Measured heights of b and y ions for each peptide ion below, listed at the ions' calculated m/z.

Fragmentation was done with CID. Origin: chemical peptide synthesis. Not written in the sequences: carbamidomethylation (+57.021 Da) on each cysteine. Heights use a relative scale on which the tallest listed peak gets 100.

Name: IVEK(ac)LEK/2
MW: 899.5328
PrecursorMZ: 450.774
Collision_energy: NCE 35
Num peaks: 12
147.113 2 y1
213.160 25 b2
276.155 3 y2
342.202 2 b3
389.239 2 y3
394.232 2 y6^2
512.308 2 b4
559.345 7 y4
625.392 4 b5
688.388 100 y5
754.435 7 b6
787.456 11 y6

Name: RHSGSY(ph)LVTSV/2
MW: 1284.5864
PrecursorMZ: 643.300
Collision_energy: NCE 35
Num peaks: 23
205.118 7 y2
294.167 5 b2
306.166 20 y3
381.199 3 b3
384.645 5 b6^2
405.234 3 y4
438.221 2 b4
441.187 38 b7^2
490.721 81 b8^2
518.318 9 y5
525.253 4 b5
541.245 61 b9^2
565.250 6 y10^2
584.761 23 b10^2
761.348 2 y6
768.282 13 b6
848.380 1 y7
881.367 28 b7
905.402 1 y8
980.435 100 b8
992.434 3 y9
1081.483 16 b9
1129.493 2 y10

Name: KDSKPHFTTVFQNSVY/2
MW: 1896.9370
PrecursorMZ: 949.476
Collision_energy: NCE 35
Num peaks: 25
459.256 8 b4
556.309 4 b5
610.283 2 y5
644.838 1 b11^2
693.368 4 b6
708.867 3 b12^2
720.351 2 y12^2
757.352 6 y6
765.889 8 b13^2
784.399 1 y13^2
809.405 13 b14^2
827.915 15 y14^2
840.436 13 b7
856.420 2 y7
858.939 100 b15^2
885.428 48 y15^2
941.484 5 b8
1042.532 4 b9
1058.515 1 y9
1141.600 18 b10
1205.584 1 y10
1288.668 8 b11
1416.727 5 b12
1439.695 13 y12
1654.822 5 y14

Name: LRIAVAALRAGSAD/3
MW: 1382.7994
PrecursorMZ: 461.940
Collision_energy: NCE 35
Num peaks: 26
134.045 3 y1
205.082 4 y2
277.195 2 b5^2
292.114 20 y3
312.713 5 b6^2
345.182 5 y7^2
348.232 16 b7^2
349.135 7 y4
380.701 10 y8^2
404.774 26 b8^2
416.220 13 y9^2
420.173 22 y5
454.314 2 b4
482.824 44 b9^2
518.343 13 b10^2
546.854 59 b11^2
553.382 10 b5
557.814 3 y12^2
576.274 23 y6
590.370 39 b12^2
624.419 7 b6
625.888 100 b13^2
635.865 6 y13^2
689.358 9 y7
695.456 7 b7
760.395 4 y8

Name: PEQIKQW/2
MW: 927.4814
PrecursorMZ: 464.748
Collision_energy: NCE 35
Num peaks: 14
205.097 55 y1
227.103 89 b2
298.674 5 b5^2
333.156 40 y2
351.700 8 y5^2
355.161 95 b3
362.703 18 b6^2
416.222 6 y6^2
468.245 13 b4
574.335 65 y4
596.340 53 b5
702.393 100 y5
724.399 42 b6
831.436 26 y6

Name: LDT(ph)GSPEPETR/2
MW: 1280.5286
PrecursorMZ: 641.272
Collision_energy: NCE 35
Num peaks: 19
229.118 1 b2
276.167 5 y2
364.682 3 y6^2
410.132 8 b3
436.709 1 y8^2
467.154 1 b4
502.262 36 y4
527.216 8 y9^2
554.186 35 b5
584.730 8 y10^2
631.305 1 y5
728.357 100 y6
780.281 16 b7
815.389 5 y7
872.411 7 y8
877.334 1 b8
1006.377 4 b9
1053.425 2 y9
1107.424 1 b10

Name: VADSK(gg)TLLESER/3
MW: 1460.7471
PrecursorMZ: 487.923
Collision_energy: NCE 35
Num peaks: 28
171.113 8 b2
175.119 2 y1
260.622 2 y4^2
286.140 4 b3
304.162 3 y2
308.158 3 b5^2
317.164 17 y5^2
358.682 1 b6^2
373.172 6 b4
391.194 23 y3
415.224 16 b7^2
424.230 4 y7^2
471.766 20 b8^2
520.236 57 y4
536.288 12 b9^2
545.299 4 y8^2
579.804 2 b10^2
588.815 7 y9^2
615.310 7 b5
633.320 42 y5
644.325 1 b11^2
646.328 100 y10^2
681.847 18 y11^2
716.357 4 b6
746.404 3 y6
829.441 11 b7
847.452 2 y7
942.525 2 b8